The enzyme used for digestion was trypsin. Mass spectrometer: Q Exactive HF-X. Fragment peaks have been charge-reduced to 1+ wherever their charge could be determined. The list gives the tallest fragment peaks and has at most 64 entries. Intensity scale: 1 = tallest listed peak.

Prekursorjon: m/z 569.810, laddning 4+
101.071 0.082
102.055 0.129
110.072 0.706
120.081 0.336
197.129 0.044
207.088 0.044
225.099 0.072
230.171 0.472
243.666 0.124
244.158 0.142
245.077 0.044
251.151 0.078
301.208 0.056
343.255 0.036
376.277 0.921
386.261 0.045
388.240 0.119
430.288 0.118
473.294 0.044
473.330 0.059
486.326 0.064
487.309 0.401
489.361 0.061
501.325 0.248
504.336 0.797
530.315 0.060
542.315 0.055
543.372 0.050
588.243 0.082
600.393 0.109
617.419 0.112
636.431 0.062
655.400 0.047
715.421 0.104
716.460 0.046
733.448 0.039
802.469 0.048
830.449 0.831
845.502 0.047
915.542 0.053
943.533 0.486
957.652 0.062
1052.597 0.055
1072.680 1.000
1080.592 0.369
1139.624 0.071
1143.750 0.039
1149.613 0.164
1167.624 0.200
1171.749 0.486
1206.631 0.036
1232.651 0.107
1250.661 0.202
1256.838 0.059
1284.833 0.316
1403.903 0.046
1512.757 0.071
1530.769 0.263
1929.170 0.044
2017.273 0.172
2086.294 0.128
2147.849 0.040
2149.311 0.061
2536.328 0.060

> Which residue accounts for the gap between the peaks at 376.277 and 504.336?
Observed difference: 128.059. Matching residue: glutamine (Q). Residue mass: 128.059.

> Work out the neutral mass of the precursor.
The value is 2275.211 Da, the product of (m/z − 1.00728) and 4.

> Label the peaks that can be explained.
101.071,Imm-Q
102.055,Imm-E
110.072,Imm-H
120.081,Imm-F
207.088,HS-H2O internal
225.099,HS internal
230.171,tag ion
244.158,y2-NH3++
245.077,DE internal
251.151,IH internal
301.208,b1
376.277,y1
388.240,b2
473.330,a3
486.326,y2-H2O
487.309,y2-NH3
501.325,b3
504.336,y2
600.393,b4
617.419,y3
715.421,b5
830.449,b6
915.542,a7
943.533,b7
1052.597,a8
1080.592,b8
1139.624,a9
1149.613,b9-H2O
1167.624,b9
1250.661,b10-H2O
1512.757,b12-H2O
1530.769,b12

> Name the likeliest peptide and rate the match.
#1 (+229.16)-ASIVDDIHSTFDELQK(+229.16) (99%)

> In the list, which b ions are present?
b1, b2, b3, b4, b5, b6, b7, b8, b9 and b12.

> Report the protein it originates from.
Tripartite motif-containing protein 2 (TRIM2, Q9C040), residues 198 to 213.